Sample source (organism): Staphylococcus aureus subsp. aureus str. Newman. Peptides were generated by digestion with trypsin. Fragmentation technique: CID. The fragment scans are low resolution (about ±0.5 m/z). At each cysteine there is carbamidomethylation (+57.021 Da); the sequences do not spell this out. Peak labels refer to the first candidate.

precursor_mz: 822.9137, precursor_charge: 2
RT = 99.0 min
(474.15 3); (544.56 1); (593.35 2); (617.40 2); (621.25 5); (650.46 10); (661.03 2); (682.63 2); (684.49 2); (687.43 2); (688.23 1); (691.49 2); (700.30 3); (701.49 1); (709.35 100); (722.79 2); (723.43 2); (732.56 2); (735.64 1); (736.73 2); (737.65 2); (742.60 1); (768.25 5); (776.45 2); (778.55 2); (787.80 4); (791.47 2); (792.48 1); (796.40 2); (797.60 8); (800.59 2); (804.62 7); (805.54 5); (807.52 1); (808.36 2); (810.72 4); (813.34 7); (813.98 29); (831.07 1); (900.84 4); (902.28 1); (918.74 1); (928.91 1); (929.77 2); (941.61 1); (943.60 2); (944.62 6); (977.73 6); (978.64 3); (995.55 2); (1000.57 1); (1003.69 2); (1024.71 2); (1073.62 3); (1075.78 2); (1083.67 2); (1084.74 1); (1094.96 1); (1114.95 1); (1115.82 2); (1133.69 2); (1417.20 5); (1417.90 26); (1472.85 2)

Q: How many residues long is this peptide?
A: Number of residues: 14.

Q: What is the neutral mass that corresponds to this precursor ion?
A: From (m/z − 1.00728) × 2 we get 1643.813 Da.

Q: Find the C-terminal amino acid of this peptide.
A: That is lysine (K).

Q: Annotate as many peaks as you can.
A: y6 at 650.46 | y7 at 797.60 | y8 at 944.62 | y9 at 1073.62 | y12 at 1417.90 | y12^2 at 709.35 | b8 at 995.55 | precursor-18^2 at 813.98

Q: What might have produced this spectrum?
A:
1) QVPSCEFFPVEAVK[Label:13C(6)15N(2)] (99%)

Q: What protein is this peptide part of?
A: UDP-glucose 4-epimerase (capE, A0A0H3K6B9), residues 85 to 98.

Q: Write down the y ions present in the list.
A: y6, y7, y8, y9 and y12.

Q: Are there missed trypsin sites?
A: Missed cleavages: none.